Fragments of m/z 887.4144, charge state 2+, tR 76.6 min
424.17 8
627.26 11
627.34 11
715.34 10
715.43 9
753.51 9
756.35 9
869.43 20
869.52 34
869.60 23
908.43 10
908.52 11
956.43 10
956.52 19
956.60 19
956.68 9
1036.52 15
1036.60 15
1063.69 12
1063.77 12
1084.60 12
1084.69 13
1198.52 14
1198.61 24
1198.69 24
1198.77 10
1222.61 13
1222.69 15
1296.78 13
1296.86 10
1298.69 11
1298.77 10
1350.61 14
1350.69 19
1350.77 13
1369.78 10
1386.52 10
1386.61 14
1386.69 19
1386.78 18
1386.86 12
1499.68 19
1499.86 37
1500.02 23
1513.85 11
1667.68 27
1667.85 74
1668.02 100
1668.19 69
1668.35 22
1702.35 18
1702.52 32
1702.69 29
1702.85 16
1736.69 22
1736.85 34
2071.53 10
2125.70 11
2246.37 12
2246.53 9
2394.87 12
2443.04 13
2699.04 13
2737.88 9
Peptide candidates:
#1 FEQFWQENQIYNK | strong, 90%
Modifications: none
Chemical formula: C83H112N20O24
Theoretical neutral mass: 1772.8158 Da
Mass error: -0.9 ppm
Explained intensity: 8%
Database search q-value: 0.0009
Observed mass: 1772.814 Da
Order not fixed by the main ion series: F1-Q3, E7-I10, N12-K13
Peak identities: 424.17 y3; 908.52 y7; 1036.60 y8; 1222.69 y9; 1369.78 y10; 1350.69 b10; 1513.85 b11

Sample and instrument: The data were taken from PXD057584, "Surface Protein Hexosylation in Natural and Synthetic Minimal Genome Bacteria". Species listed for the study: Mycoplasmoides genitalium G37 and Mycoplasma mycoides subsp. capri str. GM12. The sample: strain: JCVI-Syn3A; material: membrane-enriched cell fraction; genotype: synthetic minimal genome; medium: SP4 medium with 3 mg/mL maltose; time: stationary phase; extract: trypsin/Lys-C digest, C18 cleanup. Peptides were produced with trypsin as the protease. Data were collected on LTQ Orbitrap Velos Pro. The fragment scans are low resolution (about ±0.5 m/z).